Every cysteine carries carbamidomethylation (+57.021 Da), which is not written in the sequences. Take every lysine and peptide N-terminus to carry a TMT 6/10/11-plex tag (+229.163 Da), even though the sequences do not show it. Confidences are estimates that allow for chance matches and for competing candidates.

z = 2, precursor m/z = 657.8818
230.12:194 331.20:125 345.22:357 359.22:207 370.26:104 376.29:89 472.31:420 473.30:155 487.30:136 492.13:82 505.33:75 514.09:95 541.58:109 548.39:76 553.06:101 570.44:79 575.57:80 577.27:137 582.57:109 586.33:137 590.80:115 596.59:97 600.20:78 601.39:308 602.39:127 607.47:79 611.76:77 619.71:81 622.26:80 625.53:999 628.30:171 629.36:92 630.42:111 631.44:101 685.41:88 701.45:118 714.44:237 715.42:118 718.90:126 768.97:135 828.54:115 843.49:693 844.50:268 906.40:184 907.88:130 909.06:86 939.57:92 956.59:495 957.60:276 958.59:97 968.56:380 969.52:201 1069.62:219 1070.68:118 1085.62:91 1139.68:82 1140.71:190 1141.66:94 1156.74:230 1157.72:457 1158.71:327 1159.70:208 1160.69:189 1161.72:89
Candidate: EQNLEIIAR
Certainty: 0.99
Alternative assignments: none found
Mods: only the fixed ones; Chemical formula: C54[13C]4H100N15[15N]O18; Matched intensity: 37%
What each peak is:
mz,ion
331.20,a1
359.22,b1 or y3
472.31,y4
473.30,y4 iso1
487.30,b2
601.39,y5
602.39,y5 iso1
714.44,y6 or b4
828.54,y7
843.49,b5
844.50,b5 iso1
939.57,b6-NH3 or y8-NH3
956.59,y8
957.60,y8 iso1
1069.62,b7
1070.68,b7 iso1
1140.71,b8
1141.66,b8 iso1

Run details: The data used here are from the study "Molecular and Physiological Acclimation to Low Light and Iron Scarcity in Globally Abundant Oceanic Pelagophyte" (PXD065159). Organism: Pelagomonas calceolata. Sample conditions: strain: CCMP1756; material: cells; medium: Aquil synthetic seawater; mixed conditions: iron replete, deplete and resupply at high and low light, day and night, plus pooled reference; fraction: 3. Enzyme used for proteolysis: trypsin. Instrument and fragmentation method: LTQ Orbitrap Velos, CID. Low-resolution MS/MS; allow 0.5 m/z on fragment masses.